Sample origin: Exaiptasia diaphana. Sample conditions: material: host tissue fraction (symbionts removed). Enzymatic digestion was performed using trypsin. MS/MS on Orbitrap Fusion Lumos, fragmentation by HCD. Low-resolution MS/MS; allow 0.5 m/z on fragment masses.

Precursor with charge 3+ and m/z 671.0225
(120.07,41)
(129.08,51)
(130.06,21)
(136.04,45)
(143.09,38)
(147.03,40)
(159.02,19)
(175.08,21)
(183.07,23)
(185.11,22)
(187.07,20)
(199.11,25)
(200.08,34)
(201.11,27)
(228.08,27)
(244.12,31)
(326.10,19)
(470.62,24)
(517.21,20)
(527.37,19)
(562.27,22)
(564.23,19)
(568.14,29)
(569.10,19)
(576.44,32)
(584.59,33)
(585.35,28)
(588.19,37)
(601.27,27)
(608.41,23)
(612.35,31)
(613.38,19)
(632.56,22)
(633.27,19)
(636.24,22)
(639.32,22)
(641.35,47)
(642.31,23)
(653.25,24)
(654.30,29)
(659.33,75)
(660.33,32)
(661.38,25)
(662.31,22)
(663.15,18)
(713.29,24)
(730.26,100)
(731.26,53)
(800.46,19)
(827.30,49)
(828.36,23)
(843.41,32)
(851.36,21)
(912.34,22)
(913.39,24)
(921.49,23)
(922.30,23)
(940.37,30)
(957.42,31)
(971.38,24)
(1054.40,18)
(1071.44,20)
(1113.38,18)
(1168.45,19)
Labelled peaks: 175.08: y1+ +R; 517.21: y5+; 588.19: y6+ +A; 659.33: y7+ +A; 730.26: y8+ +A; 843.41: y9+ +L; 957.42: y10+ +N; 1071.44: y11+ +N; 851.36: y17++; 612.35: b5+; 713.29: b6+ +T; 827.30: b7+ +N; 940.37: b8+ +L; 1054.40: b9+ +N; 1168.45: b10+ +N; 584.59: b10++; 641.35: b11++ +L; 922.30: b8-H2O+; 120.07: immonium F; 660.33: y7+ isotope; 731.26: y8+ isotope; 828.36: b7+ isotope
ID: [Carbamidomethyl]-RPPGFTNLNNLAAAEVGGR 0.55
Precursor neutral mass: 2010.046 Da